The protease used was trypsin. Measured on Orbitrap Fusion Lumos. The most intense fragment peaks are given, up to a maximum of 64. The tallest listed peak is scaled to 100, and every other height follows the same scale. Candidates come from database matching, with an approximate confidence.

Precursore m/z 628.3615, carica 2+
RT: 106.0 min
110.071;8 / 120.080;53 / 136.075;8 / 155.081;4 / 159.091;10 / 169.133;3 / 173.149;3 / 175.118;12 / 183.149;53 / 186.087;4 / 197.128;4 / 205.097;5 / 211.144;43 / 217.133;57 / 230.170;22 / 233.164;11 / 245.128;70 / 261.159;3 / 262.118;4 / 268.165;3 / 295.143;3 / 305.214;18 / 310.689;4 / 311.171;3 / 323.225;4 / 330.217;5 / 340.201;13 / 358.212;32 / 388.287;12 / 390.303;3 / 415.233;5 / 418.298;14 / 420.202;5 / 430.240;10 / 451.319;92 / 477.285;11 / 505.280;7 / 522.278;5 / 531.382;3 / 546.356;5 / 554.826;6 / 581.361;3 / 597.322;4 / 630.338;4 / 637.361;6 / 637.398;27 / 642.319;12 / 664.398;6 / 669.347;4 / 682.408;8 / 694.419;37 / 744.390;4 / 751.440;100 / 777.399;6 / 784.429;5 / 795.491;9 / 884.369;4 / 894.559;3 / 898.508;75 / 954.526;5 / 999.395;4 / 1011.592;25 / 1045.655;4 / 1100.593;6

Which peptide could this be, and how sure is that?
FPLFGGWK(tmtpro)
Confidence in the match: 99%
Close rivals: -

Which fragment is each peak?
120.080 F immonium
159.091 W immonium
183.149 internal PL-28
205.097 internal FG
211.144 internal PL
217.133 a(2)
233.164 internal LF-28
245.128 b(2)
261.159 internal LF
262.118 internal FGG
305.214 intact tag
330.217 a(3)
340.201 b(3)-18
358.212 b(3)
415.233 internal PLFG
451.319 y(1)
477.285 a(4)
505.280 b(4)
554.826 y(7)^2
637.398 y(2)
694.419 y(3)
751.440 y(4)
898.508 y(5)
1011.592 y(6)